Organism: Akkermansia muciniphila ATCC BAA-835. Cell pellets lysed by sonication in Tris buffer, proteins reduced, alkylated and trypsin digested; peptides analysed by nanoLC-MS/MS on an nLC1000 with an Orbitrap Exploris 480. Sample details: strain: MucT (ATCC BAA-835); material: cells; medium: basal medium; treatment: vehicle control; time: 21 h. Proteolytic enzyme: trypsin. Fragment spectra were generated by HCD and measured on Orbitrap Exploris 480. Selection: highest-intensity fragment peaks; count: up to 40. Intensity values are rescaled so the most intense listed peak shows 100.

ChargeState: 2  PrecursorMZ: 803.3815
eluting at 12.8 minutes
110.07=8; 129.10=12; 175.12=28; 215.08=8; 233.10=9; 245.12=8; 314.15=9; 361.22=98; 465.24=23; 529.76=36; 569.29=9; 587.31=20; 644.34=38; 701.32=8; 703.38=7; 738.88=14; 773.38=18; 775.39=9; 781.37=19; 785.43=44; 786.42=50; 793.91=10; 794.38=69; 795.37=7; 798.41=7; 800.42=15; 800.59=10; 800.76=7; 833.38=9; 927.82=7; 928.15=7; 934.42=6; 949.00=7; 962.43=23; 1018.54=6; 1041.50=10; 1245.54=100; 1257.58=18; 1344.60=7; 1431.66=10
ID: MTVSEEREPADVSR, probability 0.99
Monoisotopic mass: 1604.7464 Da
Error: +1.3 ppm
Intensity explained: 63%
Bonds covered: 8 of 13
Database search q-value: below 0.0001
From protein: Adenylate kinase (adk, B2UQN1)
Protein positions: 192-205
Neutral mass: 1604.748 Da
Residues the ladder does not order: M1-T2, V3-E5, P9-D11
Explained peaks:
* 175.12 = y1
* 215.08 = b2-H2O
* 233.10 = b2
* 245.12 = y2-NH3
* 314.15 = b3-H2O
* 361.22 = y3
* 465.24 = y8++
* 529.76 = y9++
* 644.34 = y6
* 773.38 = y7
* 794.38 = parent-H2O++
* 833.38 = b7
* 962.43 = b8
* 1041.50 = y9-NH3
* 1245.54 = b11
* 1257.58 = y11-NH3
* 1344.60 = b12